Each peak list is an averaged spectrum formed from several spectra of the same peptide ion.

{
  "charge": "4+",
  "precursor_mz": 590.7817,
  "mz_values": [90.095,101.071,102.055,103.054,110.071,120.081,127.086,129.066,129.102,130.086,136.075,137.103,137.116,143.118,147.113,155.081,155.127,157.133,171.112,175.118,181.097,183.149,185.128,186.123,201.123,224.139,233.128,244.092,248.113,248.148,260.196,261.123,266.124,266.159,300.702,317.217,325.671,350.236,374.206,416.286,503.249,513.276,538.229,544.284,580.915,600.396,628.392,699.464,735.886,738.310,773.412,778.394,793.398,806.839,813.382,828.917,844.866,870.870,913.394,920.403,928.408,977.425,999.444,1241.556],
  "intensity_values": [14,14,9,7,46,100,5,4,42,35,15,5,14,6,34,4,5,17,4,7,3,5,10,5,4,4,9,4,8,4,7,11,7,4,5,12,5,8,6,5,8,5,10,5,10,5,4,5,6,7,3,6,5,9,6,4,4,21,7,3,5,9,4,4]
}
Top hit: GAHQRLDEGC[Carbamidomethyl]TERDDVNFLK
Assignment confidence: probable, 90%
Formula: C97H154N32O35S | Calculated monoisotopic mass: 2359.0975 Da | Backbone bonds with an ion: 8 of 19 | Protein: Fumarate reductase flavoprotein subunit (frdA, P00363) | Protein positions: 531-550 | Species: Escherichia coli
Fragment assignments: 101.07 = a2+ | 102.06 = imm. E | 110.07 = imm. H | 120.08 = imm. F | 129.07 = b2+ | 129.10 = y1-H2O+ | 130.09 = y1-NH3+ | 147.11 = y1+ | 248.11 = b3-H2O+ | 260.20 = y2+ | 266.12 = b3+ | 513.28 = int. QRLD | 580.92 = b15+++ | 778.39 = b7+ | 870.87 = b15++ | 920.40 = b16++ | 977.43 = b17++

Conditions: The specimen is from Escherichia coli. The spectra were recorded with HCD fragmentation.